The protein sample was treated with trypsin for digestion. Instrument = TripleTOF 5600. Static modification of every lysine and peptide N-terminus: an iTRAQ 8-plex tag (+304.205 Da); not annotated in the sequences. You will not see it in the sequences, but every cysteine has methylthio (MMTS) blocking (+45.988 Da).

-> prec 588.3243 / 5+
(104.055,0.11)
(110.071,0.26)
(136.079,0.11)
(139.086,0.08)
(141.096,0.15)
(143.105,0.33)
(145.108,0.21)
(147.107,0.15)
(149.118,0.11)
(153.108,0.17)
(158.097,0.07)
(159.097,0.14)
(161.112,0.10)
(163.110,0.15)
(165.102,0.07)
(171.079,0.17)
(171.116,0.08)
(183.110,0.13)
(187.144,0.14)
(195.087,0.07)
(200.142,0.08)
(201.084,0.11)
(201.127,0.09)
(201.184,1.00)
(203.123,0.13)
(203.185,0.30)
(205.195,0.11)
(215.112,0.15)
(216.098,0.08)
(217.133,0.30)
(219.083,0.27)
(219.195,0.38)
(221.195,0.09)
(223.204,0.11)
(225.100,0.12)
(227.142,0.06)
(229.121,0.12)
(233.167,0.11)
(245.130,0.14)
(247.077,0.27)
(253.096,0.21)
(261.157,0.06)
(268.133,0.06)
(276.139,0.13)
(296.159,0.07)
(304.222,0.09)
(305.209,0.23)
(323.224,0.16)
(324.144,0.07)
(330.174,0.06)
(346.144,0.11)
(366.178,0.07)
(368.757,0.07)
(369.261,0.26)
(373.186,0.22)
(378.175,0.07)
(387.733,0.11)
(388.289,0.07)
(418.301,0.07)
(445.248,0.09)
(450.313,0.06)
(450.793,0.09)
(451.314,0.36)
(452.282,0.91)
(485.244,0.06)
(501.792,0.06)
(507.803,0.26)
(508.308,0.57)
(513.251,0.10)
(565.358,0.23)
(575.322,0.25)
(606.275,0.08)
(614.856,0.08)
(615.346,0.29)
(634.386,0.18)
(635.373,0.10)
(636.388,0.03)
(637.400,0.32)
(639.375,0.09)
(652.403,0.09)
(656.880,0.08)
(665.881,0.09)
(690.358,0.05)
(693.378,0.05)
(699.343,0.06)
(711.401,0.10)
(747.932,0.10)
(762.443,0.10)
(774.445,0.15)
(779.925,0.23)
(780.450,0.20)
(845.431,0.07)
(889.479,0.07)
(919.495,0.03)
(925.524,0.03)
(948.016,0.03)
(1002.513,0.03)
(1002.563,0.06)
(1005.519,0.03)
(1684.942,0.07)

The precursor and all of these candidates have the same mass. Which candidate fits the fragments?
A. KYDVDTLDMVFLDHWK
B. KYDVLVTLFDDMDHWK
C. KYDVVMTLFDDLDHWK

Select A (KYDVDTLDMVFLDHWK). How many b and y ions match? 15 for A, 9 for B and 12 for C.

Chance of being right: 99%
Peak annotations:
y1+	451.314
y2+	637.400
y3+	774.445
y3++	387.733
y4+	889.479
y4++	445.248
y5+	1002.563
y5++	501.792
y6++	575.322
b1++	369.261
b2++	450.793
b3++	508.308
b5++	615.346
b6++	665.881
b8++	779.925
b6-H2O++	656.880
int(DMV)	346.144
int(LDH)	366.178
int(FLDH)	513.251
imm(M)	104.055
imm(H)	110.071